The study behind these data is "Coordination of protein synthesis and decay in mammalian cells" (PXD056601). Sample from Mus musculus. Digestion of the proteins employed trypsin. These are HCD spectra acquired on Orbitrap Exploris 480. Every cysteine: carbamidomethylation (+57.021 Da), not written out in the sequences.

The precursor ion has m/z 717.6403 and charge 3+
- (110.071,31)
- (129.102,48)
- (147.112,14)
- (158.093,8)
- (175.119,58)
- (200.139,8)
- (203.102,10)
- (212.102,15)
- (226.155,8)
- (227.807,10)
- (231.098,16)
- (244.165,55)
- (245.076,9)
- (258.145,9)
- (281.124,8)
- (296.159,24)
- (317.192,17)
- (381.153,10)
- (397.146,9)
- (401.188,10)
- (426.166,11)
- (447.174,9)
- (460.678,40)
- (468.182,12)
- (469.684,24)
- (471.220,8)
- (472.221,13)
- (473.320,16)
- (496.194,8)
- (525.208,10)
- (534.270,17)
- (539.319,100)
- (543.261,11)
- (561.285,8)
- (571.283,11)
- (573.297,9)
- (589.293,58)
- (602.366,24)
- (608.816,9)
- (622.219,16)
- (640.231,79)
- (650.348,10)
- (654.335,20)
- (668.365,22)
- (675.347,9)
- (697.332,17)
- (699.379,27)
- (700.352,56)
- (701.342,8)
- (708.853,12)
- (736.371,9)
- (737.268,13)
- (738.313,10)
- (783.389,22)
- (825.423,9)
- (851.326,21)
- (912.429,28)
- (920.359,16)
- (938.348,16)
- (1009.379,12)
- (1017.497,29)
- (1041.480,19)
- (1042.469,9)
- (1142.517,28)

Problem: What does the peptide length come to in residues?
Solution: The peptide has 21 residues.

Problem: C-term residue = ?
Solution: The residue is lysine (K).

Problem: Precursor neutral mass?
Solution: 2149.899 Da, calculated as (m/z − 1.00728) × 3.

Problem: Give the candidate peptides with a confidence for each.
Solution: DGAHSGDPNSATEEDEPPTPK
Est. probability: 99%
Other possibilities: none in contention

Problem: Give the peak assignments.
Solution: [(147.11, "y1 +K"), (244.17, "y2 +P"), (539.32, "y5 +PPT"), (668.37, "y6 +E"), (783.39, "y7 +D"), (912.43, "y8 +E"), (1041.48, "y9 +E"), (1142.52, "y10 +T"), (381.15, "b4"), (468.18, "b5 +S"), (525.21, "b6 +G"), (640.23, "b7 +D"), (851.33, "b9 +PN"), (426.17, "b9(2+)"), (938.35, "b10 +S"), (469.68, "b10(2+)"), (129.10, "y1-H2O"), (226.16, "y2-H2O"), (650.35, "y6-H2O"), (622.22, "b7-H2O"), (920.36, "b10-H2O"), (460.68, "b10-H2O(2+)"), (496.19, "b11-H2O(2+)"), (203.10, "internal TE-CO"), (212.10, "internal PN"), (231.10, "internal TE"), (245.08, "internal ED"), (296.16, "internal PPT"), (397.15, "internal HSGD"), (471.22, "internal PNSAT"), (110.07, "imm. H")]

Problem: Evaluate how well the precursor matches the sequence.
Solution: Calc. m/z 717.6418, error -2.1 ppm.

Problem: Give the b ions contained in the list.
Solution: b4, b5, b6, b7, b9 and b10.